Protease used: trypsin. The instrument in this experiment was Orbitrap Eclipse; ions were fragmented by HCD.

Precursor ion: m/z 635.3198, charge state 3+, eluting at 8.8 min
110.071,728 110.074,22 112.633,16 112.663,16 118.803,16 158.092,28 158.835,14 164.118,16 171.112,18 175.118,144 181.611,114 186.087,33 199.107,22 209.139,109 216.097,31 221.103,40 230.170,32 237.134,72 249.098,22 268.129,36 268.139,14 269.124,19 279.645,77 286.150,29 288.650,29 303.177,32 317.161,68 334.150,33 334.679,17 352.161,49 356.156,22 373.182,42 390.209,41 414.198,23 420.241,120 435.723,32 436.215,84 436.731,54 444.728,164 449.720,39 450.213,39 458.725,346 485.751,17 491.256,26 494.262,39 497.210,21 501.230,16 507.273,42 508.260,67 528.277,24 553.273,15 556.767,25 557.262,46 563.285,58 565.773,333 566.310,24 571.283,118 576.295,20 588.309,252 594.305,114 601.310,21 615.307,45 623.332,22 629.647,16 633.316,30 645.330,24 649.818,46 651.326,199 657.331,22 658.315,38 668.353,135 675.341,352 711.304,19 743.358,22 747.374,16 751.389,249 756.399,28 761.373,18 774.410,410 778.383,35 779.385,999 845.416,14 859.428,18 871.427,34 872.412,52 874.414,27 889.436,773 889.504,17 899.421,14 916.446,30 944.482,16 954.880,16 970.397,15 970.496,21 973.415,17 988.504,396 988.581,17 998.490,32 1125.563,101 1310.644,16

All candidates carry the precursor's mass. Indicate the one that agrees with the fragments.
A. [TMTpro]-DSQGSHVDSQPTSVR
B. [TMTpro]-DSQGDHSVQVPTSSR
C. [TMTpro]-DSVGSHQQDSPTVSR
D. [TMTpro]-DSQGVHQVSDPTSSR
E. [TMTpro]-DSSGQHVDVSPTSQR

E

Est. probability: 99%
Fragment matches:
110.07  imm H
158.09  y1-17
171.11  internal PT-28
175.12  y1
186.09  internal GQ
199.11  internal PT
209.14  internal HV-28
216.10  internal SQ
237.13  internal HV
286.15  y2-17
303.18  y2
352.16  internal HVD
373.18  y3-17
390.21  y3
414.20  internal PTSQ
420.24  b1
436.22  y8-18(2+)
449.72  b6-18(2+)
450.21  b6-17(2+)
458.73  b6(2+)
485.75  y9-18(2+)
491.26  y4
507.27  b2
508.26  b7(2+)
556.77  b8-18(2+)
557.26  b8-17(2+)
563.29  y10(2+)
565.77  b8(2+)
566.31  a3
571.28  y5-17
576.30  b3-18
588.31  y5
594.31  b3
615.31  b9(2+)
623.33  a4
629.65  p-17(3+)
633.32  b4-18
649.82  b10-18(2+)
651.33  b4
657.33  y6-18
658.32  y6-17
675.34  y6
751.39  a5
756.40  y7-18
761.37  b5-18
774.41  y7
779.39  b5
871.43  y8-18
872.41  y8-17
889.44  y8
899.42  b6-17
916.45  b6
970.50  y9-18
988.50  y9
998.49  b7-17
1125.56  y10
1310.64  y12